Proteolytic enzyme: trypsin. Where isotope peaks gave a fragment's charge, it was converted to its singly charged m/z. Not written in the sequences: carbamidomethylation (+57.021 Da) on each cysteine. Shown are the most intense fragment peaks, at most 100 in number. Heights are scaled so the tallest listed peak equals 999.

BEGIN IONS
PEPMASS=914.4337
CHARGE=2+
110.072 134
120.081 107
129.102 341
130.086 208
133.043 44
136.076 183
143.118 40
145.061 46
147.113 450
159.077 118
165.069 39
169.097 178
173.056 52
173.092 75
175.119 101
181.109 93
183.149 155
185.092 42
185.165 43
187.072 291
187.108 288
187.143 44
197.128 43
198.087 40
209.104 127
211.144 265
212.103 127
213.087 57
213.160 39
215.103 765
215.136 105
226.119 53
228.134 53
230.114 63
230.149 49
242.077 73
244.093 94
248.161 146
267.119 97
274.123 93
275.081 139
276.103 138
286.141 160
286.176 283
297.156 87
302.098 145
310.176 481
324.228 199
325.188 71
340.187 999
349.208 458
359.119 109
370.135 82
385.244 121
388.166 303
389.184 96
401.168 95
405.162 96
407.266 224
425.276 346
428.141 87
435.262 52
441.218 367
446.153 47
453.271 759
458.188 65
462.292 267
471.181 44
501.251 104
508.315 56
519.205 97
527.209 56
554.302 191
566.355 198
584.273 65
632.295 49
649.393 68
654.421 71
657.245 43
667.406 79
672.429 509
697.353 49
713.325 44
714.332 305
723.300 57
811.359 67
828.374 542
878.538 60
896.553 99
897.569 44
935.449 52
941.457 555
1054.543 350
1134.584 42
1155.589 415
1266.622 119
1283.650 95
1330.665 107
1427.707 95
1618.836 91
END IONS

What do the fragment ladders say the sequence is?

The precursor at m/z 914.4337, charge 2+, has a neutral mass of 1826.853 Da.

For the y series, read from the C-terminus and start from water plus a proton (19.018):
y1 147.113: +128.095 = K
y2 310.176: +163.063 = Y
y3 441.218: +131.042 = M
y4 554.302: +113.084 = L/I
y5 714.332: +160.030 = C(+57.02)
y6 828.374: +114.042 = N
y7 941.457: +113.083 = L/I
y8 1054.543: +113.086 = L/I
y9 1155.589: +101.046 = T
y10 1283.650: +128.061 = Q
y12 1427.707: +144.057 = tentatively G + S, order unknown
Remaining mass between the last y ion and MH+: 400.15 = an unassigned stretch

In the b series, reading runs from the N-terminus and begins at a proton (1.007):
b2 215.103: +214.096 = tentatively D + V, order unknown
b3 286.141: +71.038 = A
b4 401.168: +115.027 = D
b5 458.188: +57.020 = G

Across the two ladders, b 458.188 to the complement of y 1283.650: 87.03 = S

These steps get as far as [gap 214.096]ADGSQTLLNCLMYK, leaving the gaps open. I and L are not distinguished.

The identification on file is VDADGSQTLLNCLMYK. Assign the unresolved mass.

- VD: calculated 214.095, observed 214.096
Peptide mass: 1826.854 Da (calculated).

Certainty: near certain
Fragment matches: [(147.113, "y1+"), (310.176, "y2+"), (441.218, "y3+"), (554.302, "y4+"), (714.332, "y5+"), (828.374, "y6+"), (941.457, "y7+"), (1054.543, "y8+"), (1155.589, "y9+"), (1283.650, "y10+"), (1427.707, "y12+"), (215.103, "b2+"), (286.141, "b3+"), (401.168, "b4+"), (458.188, "b5+"), (129.102, "y1-H2O+"), (130.086, "y1-NH3+"), (1266.622, "y10-NH3+"), (527.209, "b6-H2O+"), (187.108, "a2+"), (244.093, "internal ADG"), (302.098, "internal DAD"), (359.119, "internal DADG"), (388.166, "internal LNC"), (405.162, "internal CLM"), (501.251, "internal LLNC"), (519.205, "internal NCLM"), (133.043, "C(cam) immonium"), (136.076, "Y immonium")]